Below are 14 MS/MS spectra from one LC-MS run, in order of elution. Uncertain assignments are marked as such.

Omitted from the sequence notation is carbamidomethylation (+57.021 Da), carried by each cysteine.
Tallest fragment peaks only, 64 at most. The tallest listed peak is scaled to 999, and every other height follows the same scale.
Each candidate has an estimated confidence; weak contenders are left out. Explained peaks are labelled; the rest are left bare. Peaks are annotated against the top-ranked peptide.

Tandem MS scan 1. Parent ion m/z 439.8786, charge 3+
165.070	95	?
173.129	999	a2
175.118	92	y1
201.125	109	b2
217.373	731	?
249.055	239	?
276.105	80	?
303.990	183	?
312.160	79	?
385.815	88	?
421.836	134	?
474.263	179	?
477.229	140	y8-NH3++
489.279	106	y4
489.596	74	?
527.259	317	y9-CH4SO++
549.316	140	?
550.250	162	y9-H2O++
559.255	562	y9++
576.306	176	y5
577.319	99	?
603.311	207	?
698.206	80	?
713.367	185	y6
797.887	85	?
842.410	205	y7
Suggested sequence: SIM[+15.9949]QEHSSLNR [0.98]
PTMs: oxidation on M3; Matched intensity: 55%; Residues whose order the peaks leave open: S1-I2, M3-Q4, S8-N10

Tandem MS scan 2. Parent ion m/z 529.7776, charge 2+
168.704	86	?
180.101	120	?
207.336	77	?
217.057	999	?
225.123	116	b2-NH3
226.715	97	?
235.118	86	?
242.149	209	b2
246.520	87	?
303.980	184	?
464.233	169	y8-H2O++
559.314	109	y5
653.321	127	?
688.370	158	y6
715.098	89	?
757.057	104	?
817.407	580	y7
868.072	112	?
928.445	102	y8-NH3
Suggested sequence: IQEELNQGK [0.90]
PTMs: none; Matched intensity: 40%; Residues whose order the peaks leave open: I1-Q2, L5-K9

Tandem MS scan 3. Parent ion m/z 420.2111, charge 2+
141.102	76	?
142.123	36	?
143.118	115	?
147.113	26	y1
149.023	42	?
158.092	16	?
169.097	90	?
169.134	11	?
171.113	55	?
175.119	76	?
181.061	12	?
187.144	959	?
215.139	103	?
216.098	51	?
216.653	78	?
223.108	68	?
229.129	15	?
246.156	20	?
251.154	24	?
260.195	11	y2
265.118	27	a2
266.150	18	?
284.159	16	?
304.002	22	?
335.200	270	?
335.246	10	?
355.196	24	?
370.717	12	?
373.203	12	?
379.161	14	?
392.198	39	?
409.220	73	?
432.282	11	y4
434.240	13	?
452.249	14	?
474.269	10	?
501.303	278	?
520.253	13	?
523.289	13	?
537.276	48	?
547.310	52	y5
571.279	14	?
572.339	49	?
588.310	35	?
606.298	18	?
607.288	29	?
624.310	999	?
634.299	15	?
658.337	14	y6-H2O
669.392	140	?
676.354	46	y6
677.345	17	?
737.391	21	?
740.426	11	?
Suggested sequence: YEDATLK [0.80]

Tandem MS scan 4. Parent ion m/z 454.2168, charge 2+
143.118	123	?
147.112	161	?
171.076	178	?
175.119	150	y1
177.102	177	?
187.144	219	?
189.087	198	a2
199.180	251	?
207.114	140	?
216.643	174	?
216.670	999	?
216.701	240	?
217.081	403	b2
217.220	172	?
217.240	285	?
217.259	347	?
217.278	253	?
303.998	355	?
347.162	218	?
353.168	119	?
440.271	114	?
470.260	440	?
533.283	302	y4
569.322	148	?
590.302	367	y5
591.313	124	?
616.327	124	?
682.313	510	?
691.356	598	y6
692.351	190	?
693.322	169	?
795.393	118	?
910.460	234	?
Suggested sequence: TDTGPFNR [0.85]
PTMs: none; Matched intensity: 23%; Residues whose order the peaks leave open: T1-D2, P5-N7

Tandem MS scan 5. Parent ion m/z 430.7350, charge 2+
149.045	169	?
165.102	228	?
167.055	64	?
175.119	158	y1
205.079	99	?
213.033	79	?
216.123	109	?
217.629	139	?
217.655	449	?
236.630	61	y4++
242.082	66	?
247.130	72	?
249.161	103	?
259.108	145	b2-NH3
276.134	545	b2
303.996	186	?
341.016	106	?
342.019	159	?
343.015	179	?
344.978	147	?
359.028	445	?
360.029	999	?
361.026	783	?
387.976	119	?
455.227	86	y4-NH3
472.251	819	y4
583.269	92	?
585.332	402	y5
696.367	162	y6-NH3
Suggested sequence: FQIPAER [0.55]

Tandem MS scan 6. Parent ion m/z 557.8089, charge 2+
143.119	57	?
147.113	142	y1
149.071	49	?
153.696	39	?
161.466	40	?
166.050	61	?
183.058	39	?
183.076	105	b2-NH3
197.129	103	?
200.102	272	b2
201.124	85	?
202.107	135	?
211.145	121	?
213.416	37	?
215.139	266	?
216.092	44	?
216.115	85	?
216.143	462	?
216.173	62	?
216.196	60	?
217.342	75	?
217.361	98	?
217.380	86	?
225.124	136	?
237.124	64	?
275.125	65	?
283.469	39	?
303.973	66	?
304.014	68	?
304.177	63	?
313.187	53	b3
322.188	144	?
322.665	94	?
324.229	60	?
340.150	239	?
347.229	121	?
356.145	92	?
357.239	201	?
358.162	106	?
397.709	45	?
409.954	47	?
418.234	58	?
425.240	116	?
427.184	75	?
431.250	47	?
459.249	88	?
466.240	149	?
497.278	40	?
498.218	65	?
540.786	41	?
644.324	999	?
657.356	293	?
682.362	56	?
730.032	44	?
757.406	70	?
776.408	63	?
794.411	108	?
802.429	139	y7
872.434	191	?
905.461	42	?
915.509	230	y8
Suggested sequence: AQLAQDDLIK [0.35]
Likely also present: ELDIPEEAAK (2+), giving 358.162 is b3, 644.324 is y6, 757.406 is y7, 872.434 is y8

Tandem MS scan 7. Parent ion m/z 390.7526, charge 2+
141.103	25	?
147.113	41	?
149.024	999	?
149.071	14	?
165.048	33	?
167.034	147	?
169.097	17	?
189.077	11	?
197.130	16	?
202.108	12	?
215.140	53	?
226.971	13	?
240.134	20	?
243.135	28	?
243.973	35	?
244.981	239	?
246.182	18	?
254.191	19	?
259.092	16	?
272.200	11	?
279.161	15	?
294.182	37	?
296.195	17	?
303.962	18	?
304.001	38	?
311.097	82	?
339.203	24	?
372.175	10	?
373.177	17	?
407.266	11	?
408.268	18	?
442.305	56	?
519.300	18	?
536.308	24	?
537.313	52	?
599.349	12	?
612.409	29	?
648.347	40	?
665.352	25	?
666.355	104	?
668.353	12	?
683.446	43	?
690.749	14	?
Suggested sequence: unknown

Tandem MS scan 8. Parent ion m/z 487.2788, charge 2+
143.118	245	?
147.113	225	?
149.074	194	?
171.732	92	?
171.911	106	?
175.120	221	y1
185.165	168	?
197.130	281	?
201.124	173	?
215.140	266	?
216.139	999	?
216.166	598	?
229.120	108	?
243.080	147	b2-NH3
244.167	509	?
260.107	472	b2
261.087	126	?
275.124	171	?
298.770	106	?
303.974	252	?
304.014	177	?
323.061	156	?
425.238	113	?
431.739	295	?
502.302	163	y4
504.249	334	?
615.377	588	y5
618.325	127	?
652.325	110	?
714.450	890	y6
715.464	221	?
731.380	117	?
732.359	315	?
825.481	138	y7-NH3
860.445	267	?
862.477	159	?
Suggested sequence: MQVLVVER [0.85]
PTMs: none; Matched intensity: 27%; Residues whose order the peaks leave open: M1-Q2, V5-E7

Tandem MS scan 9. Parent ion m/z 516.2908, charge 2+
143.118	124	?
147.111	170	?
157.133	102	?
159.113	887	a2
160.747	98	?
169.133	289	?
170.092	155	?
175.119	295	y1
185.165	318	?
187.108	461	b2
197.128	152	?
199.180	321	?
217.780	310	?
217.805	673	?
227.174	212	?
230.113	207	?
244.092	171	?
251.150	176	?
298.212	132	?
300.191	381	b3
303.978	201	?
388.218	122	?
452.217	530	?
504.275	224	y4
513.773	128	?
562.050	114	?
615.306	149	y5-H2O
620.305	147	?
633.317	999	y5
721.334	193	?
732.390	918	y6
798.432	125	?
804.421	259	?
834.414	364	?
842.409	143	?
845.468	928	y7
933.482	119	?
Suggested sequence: SVLVESLER [0.95]
PTMs: none; Matched intensity: 46%; Residues whose order the peaks leave open: S1-V2, S6-E8

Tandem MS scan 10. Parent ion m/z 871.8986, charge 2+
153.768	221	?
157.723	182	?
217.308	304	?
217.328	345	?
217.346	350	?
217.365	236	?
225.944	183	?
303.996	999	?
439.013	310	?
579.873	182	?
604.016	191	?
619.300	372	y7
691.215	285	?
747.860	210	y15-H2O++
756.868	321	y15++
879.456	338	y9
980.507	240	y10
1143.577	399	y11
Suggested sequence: DDPNGTYTFITGGAGEK [0.90]
PTMs: none; Matched intensity: 33%; Residues whose order the peaks leave open: P3-T6, F9-I10, T11-K17

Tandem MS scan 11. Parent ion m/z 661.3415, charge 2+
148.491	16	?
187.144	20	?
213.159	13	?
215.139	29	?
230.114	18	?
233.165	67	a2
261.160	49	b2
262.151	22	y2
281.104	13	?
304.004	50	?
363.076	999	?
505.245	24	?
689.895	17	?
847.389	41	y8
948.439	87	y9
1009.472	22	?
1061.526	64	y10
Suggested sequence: FIITGGNLEDSR [0.90]
PTMs: none; Matched intensity: 21%; Residues whose order the peaks leave open: F1-I2, G5-D10, S11-R12

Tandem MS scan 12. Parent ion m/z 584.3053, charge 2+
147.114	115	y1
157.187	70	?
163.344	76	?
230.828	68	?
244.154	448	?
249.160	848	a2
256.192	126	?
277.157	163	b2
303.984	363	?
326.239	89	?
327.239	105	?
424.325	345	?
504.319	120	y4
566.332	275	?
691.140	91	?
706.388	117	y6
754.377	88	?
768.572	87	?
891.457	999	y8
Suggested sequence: YLGQDSPFLK [0.75]

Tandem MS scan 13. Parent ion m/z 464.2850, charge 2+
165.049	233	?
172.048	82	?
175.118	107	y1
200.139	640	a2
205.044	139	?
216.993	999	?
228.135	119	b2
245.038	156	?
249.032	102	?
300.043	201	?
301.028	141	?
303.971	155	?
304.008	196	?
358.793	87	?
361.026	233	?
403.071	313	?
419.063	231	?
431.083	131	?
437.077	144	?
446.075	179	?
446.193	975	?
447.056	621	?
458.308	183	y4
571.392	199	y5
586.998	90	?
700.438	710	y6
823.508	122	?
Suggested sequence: NIELAVIR [0.85]
PTMs: none; Matched intensity: 26%; Residues whose order the peaks leave open: N1-I2, A5-I7

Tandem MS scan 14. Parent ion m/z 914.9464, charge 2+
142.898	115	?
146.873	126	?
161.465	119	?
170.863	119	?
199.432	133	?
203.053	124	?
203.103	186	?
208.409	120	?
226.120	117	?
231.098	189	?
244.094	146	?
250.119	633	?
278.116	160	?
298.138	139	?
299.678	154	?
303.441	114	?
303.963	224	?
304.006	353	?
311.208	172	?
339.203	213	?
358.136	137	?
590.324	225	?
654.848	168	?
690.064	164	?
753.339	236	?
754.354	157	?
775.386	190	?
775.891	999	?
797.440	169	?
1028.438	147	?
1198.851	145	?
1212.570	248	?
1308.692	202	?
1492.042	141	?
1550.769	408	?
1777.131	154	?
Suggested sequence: unassigned

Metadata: This sample is of Danio rerio origin. Conditions of this sample: material: photoreceptor outer segments (retina); genotype: bbs1 knockout; time: adult, 5 months; extract: sucrose gradient enriched outer segments. The peptides result from digestion with trypsin. MS/MS on Q Exactive HF, fragmentation by HCD.